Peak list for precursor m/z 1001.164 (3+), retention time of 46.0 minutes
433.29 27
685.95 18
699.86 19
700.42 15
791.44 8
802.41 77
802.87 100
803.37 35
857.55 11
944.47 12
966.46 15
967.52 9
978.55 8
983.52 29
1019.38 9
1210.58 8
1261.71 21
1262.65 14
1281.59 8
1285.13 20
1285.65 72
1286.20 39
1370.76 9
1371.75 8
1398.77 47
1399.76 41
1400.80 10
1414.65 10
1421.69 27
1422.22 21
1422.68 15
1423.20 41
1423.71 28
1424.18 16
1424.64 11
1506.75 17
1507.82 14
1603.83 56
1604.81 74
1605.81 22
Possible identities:
1. [TMTpro]-QPQQASGPYHPPQAYQQGSQTGSVR (probable)
Elemental formula: C123[13C]7H198N38[15N]2O42
Monoisotopic mass: 3000.4763 Da
Bond coverage: 10 of 24
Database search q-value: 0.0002
Source protein: DUF3566 domain-containing protein (KY5_4069, A0A291QC69)
Organism: Streptomyces formicae
Precursor neutral mass: 3000.470 Da
Order taken from the database: P2-A5, G7-Y9, P12-Q13, Y15-Q17, G18-V24
Peak annotations: y8 (791.44); y11 (1210.58); y12 (1281.59); y14 (1506.75); y15 (1603.83); y15++ (802.87); y24++ (1285.13); b1 (433.29); b5 (857.55); b6 (944.47); b9 (1261.71); b10 (1398.77); b10++ (699.86); b24++ (1414.65); b7-H2O (983.52); a10 (1370.76); b9 iso1 (1262.65); b10 iso1 (1399.76); y14 iso1 (1507.82)

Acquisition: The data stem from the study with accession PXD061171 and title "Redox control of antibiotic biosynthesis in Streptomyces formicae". Sampled organism(s): Streptomyces formicae. Experimental condition: material: whole-cell biomass; medium: SFM agar; time: 5 days growth. The proteins were cleaved with trypsin. Instrument: Orbitrap Eclipse, CID. Fragment masses are of low resolution, good to about 0.5 m/z.